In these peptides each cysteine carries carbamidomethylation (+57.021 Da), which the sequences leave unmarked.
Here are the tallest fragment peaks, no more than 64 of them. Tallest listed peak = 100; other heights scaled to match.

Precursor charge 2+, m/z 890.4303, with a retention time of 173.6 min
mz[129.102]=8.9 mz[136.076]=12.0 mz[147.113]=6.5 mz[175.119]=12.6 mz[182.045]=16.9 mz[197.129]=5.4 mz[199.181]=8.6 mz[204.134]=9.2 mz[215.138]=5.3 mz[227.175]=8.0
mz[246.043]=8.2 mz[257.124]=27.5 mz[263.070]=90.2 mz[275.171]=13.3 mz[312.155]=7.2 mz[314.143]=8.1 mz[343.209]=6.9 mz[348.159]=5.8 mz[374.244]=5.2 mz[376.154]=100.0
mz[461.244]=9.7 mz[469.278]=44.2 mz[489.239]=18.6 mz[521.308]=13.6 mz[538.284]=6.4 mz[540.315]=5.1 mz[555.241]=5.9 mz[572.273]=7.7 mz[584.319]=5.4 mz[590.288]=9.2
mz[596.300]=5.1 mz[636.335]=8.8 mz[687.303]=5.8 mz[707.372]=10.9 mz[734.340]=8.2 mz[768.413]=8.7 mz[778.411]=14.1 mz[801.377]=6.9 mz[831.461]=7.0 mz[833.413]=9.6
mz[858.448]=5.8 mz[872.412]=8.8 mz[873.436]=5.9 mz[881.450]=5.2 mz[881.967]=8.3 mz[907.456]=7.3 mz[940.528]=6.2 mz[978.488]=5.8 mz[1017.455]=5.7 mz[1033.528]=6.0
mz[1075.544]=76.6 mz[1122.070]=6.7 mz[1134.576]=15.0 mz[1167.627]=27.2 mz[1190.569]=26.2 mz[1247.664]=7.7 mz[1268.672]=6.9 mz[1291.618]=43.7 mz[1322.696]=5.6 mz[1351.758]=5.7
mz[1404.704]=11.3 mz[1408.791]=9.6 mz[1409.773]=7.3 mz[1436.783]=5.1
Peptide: no peptide assigned

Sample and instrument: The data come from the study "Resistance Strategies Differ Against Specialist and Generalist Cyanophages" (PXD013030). The sample: organism: Synechococcus; treatment: cyanophage infection. Proteolysis: trypsin. Tandem mass spectra were obtained on Q Exactive by means of HCD fragmentation.